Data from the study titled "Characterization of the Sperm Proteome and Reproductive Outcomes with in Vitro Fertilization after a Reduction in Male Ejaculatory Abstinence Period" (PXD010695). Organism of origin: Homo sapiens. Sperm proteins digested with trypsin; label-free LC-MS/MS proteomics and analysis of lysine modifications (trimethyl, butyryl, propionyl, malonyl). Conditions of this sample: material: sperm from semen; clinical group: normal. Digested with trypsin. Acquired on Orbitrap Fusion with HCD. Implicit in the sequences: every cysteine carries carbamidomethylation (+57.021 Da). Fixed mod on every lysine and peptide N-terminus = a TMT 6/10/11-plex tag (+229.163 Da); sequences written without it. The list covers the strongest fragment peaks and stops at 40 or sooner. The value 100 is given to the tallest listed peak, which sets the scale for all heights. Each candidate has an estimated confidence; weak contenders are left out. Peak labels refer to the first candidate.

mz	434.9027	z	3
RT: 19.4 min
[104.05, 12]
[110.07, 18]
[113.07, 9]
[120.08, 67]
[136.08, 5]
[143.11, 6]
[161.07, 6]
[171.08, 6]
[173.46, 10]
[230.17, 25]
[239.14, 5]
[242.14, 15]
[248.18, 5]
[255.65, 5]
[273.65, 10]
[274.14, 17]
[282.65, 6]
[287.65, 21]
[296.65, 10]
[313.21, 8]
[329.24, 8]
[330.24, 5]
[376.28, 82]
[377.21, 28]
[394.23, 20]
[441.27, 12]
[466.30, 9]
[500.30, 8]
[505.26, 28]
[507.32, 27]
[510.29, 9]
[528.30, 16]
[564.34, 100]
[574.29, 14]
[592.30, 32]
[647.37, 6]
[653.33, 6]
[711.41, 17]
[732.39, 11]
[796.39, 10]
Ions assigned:
Imm-M	104.05
Imm-F	120.08
whole tag	230.17
y1	376.28
b1	377.21
b2-CH4SO	441.27
b2	505.26
y2	507.32
b3-CH4SO	528.30
y3	564.34
b3-H2O	574.29
b3	592.30
y4	711.41
b5-CH4SO	732.39
b5	796.39
Peptide call: M(+15.99)QSFGMK (confidence 0.99)
PTMs: oxidation on M1
Bonds covered: 6 of 6
Organism: Homo sapiens
Precursor neutral mass: 1301.686 Da
Stretches of unproven order: none